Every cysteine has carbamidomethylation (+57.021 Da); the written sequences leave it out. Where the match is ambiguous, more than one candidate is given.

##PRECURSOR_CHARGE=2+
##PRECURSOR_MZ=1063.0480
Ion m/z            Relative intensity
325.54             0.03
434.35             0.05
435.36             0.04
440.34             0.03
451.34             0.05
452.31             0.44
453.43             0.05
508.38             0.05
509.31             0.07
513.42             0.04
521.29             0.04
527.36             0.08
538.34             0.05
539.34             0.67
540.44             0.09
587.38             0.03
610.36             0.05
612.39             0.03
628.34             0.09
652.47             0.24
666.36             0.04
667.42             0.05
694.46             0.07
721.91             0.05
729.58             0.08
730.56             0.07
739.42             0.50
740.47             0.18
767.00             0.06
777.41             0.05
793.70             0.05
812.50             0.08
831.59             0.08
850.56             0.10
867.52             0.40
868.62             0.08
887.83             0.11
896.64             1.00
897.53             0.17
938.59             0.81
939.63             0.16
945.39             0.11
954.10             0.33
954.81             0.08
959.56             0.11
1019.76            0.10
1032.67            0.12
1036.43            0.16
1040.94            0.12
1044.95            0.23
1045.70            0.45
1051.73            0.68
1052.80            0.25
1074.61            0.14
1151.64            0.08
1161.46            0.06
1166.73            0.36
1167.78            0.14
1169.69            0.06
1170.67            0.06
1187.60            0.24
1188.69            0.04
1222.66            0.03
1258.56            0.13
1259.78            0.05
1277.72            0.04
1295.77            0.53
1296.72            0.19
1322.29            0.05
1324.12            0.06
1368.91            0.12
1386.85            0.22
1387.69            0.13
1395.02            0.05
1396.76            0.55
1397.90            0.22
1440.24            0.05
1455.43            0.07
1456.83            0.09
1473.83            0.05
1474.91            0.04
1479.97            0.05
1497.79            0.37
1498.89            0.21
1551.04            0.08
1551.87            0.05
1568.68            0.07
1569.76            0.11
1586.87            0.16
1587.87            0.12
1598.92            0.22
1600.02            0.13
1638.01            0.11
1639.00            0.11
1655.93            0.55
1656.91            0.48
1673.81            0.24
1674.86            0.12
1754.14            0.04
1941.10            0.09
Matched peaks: y4 452.31 | y5 +S 539.34 | y6 +I 652.47 | y7 +S 739.42 | y8 +Q 867.52 | y9 +A 938.59 | y10 +I 1051.73 | y11 +D 1166.73 | y12 +E 1295.77 | y13 +T 1396.76 | y14 +T 1497.79 | y15 +T 1598.92 | y16 +G 1655.93 | y17++ +K[Label:13C(6)15N(2)] 896.64 | y18++ +D 954.10 | b5 527.36 | b6 +T 628.34 | b9 +TTE 959.56 | b10 +D 1074.61 | b11 +I 1187.60 | b12 +A 1258.56 | b13 +Q 1386.85 | b14 +S 1473.83 | b15 +I 1586.87 | b16 +S 1673.81 | b19 +PGL 1941.10 | y4-H2O 434.35 | y5-H2O 521.29 | y8-NH3 850.56 | y12-H2O 1277.72 | b5-H2O 509.31 | b6-H2O 610.36 | b8-H2O 812.50 | b11-H2O 1169.69 | b15-NH3 1569.76 | y4 iso1 453.43 | y5 iso1 540.44 | y7 iso1 740.47 | y8 iso1 868.62 | y9 iso1 939.63 | y10 iso1 1052.80 | y11 iso1 1167.78 | b11 iso1 1188.69 | y12 iso1 1296.72 | b13 iso1 1387.69 | y13 iso1 1397.90 | b14 iso1 1474.91 | y14 iso1 1498.89 | b15 iso1 1587.87 | y15 iso1 1600.02 | y16 iso1 1656.91 | b16 iso1 1674.86
Sequence: AFDK[Label:13C(6)15N(2)]GTTTEDIAQSISPGLR[Label:13C(6)15N(4)]
Confidence: 99%
Calculated mass: 2124.0818 Da | Error: -0.2 ppm | Explained intensity: 76% | Bonds covered: 16 of 19 | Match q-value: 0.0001 | Protein: Threonine--tRNA ligase (thrS, A6QHL6) | Position in protein: 15-34 | Precursor neutral mass: 2124.081 Da | Order not fixed by the main ion series: A1-F2, P17-L19

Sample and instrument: The sample is from Staphylococcus aureus subsp. aureus str. Newman. Conditions of this sample: strain: Newman; material: cells; medium: chemically defined medium without methionine; treatment: methionine addition after methionine deprivation; dose: 10 mM methionine. The proteins had been digested by trypsin. Fragment tolerance: 0.5 m/z.